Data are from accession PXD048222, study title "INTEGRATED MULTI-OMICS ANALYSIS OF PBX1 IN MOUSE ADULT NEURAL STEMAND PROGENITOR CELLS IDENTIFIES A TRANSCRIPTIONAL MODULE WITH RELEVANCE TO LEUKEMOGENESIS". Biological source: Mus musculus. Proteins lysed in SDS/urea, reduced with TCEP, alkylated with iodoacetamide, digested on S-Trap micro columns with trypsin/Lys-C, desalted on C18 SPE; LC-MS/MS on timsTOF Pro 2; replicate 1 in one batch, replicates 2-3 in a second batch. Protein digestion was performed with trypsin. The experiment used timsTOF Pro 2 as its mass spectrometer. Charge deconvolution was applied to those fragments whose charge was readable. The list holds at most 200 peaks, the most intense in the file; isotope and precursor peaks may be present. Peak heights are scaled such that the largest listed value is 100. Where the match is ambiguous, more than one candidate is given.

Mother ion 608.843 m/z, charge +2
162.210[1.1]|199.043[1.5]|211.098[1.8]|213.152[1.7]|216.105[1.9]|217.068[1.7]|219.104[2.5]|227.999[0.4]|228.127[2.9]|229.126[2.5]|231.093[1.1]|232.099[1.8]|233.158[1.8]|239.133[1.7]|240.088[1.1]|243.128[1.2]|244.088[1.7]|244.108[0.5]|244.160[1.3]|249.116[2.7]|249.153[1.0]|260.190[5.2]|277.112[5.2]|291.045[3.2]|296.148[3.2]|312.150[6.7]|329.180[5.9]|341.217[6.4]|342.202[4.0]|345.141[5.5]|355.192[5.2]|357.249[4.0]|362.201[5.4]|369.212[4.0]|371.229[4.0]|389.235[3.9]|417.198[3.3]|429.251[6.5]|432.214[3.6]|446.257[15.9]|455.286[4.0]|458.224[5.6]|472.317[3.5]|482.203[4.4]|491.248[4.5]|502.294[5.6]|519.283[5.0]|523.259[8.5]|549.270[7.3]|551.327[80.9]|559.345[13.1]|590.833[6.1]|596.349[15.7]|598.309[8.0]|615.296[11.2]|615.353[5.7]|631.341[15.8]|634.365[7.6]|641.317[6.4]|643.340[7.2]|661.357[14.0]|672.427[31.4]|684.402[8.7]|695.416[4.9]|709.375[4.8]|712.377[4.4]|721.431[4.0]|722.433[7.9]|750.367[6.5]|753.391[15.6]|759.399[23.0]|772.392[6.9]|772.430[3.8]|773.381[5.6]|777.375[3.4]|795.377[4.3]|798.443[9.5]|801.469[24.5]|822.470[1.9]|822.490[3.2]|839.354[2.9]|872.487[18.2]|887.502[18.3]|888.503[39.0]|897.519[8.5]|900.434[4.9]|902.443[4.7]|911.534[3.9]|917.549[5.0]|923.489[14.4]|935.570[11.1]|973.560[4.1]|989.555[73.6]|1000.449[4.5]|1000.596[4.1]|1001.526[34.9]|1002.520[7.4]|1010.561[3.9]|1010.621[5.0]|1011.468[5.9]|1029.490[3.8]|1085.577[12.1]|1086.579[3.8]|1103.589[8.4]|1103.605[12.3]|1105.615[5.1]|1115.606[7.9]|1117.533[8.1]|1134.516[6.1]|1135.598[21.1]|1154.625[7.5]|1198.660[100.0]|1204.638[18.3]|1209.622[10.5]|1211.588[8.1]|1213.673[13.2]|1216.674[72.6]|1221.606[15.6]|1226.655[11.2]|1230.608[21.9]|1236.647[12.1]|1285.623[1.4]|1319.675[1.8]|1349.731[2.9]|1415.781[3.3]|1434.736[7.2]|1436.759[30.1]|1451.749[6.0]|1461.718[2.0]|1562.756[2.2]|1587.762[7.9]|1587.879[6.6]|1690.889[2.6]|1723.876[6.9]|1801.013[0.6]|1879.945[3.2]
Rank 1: LNTSELLGEIK
How sure: very high
Molecular formula: C53H93N13O19
Cleavages seen: 8 of 10
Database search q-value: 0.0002
Observed mass: 1215.671 Da
Order not fixed by the main ion series: E9-K11
Fragment annotation: b3-NH3 312.150, b3 329.180, y3-H2O 371.229, y3 389.235, y4 446.257, y5 559.345, b6-NH3 641.317, y6 672.427, y7 801.469, y8 888.503, y9 989.555, y10-H2O 1085.577, y10-H2O M+1 1086.579, y10 1103.589, parent 1216.674